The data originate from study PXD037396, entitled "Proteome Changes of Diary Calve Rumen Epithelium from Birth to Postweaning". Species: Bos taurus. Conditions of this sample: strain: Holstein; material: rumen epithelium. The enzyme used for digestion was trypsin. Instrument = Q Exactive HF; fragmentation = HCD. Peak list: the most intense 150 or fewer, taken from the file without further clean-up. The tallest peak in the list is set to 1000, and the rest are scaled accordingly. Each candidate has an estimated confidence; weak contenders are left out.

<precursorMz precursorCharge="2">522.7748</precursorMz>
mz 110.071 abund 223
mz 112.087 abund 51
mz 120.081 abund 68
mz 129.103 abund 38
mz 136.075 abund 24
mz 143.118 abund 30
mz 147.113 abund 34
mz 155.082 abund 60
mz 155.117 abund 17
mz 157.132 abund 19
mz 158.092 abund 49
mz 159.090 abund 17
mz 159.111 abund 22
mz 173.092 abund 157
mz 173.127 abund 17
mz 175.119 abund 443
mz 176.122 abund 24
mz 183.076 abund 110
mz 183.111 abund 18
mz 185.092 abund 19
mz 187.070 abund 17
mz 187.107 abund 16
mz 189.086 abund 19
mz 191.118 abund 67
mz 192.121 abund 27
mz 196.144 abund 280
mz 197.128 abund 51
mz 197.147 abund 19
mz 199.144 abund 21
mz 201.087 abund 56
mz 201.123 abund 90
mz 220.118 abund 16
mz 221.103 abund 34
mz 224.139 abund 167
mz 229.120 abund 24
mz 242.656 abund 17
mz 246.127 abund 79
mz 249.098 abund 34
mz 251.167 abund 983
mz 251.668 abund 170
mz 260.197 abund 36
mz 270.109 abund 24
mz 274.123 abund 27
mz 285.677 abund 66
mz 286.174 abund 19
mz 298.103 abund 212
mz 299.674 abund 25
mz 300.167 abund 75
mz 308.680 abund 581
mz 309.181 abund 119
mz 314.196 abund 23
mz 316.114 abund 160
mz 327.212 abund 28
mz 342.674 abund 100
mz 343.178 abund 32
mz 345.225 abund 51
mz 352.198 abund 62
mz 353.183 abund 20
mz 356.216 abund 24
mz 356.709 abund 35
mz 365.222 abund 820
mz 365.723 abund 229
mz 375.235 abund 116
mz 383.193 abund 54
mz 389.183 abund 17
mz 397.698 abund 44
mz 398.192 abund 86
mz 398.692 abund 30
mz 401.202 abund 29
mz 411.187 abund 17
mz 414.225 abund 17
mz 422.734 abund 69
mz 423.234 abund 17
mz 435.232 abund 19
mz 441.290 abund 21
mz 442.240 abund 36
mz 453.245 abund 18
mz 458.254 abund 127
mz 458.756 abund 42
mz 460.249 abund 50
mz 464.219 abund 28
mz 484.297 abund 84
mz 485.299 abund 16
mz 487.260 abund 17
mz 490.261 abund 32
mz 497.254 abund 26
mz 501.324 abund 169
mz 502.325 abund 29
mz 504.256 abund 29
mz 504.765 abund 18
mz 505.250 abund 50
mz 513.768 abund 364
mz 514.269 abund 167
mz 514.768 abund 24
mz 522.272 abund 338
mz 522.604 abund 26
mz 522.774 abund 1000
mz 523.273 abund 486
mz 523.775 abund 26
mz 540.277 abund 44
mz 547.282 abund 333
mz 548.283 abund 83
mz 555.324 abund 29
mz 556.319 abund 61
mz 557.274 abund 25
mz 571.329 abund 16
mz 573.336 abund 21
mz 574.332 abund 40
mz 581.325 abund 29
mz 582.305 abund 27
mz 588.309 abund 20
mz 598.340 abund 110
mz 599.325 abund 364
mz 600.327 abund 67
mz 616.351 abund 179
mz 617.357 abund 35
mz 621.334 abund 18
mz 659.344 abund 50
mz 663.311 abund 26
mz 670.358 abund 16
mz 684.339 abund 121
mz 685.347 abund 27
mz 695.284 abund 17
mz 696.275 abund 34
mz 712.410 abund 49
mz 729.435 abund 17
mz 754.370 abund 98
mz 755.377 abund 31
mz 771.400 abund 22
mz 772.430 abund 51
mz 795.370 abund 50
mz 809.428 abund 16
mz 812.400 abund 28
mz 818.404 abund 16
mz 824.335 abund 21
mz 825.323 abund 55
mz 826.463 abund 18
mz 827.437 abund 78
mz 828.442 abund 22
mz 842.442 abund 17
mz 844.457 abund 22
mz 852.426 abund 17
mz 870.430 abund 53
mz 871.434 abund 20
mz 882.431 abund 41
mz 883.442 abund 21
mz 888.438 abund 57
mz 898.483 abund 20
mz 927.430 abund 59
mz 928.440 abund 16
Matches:
* EGEEVRGLR: 95%
Mods: none; Monoisotopic mass: 1043.5360 Da; Mass error: -0.9 ppm; Explained intensity: 47%; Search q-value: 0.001; Organism: Bos taurus; Measured neutral mass: 1043.535 Da; Residues the ladder does not order: E4-V5, G7-L8
Assigned peaks: parent^2+ = 522.774 | y_4^2+ = 251.167 | y_6^2+ = 365.222 | parent^2+ isotope = 523.273 | y_1 = 175.119 | parent-H2O^2+ = 513.768 | y_6^2+ isotope = 365.723 | b_3-H2O = 298.103 | y_4^2+ isotope = 251.668 | y_4 = 501.324 | parent-H2O^2+ isotope = 514.269 | b_3 = 316.114 | y_8^2+ = 458.254 | y_4-NH3 = 484.297 | b_8 = 870.430 | imm(R-NH3) = 112.087 | y_3 = 345.225 | y_6-NH3 = 712.410 | y_1-NH3 = 158.092 | y_8^2+ isotope = 458.756 | internal EVRG = 442.240 | y_6-NH3^2+ = 356.709 | y_4 isotope = 502.325 | y_3-H2O = 327.212 | parent^2+ 2nd isotope = 523.775 | y_6-H2O^2+ = 356.216 | y_1 isotope = 176.122 | parent-H2O^2+ 2nd isotope = 514.768 | b_8 isotope = 871.434 | y_4-NH3^2+ = 242.656 | b_2 = 187.070 | y_6 = 729.435 | a_8 = 842.442 | b_8-H2O = 852.426 | y_4-NH3 isotope = 485.299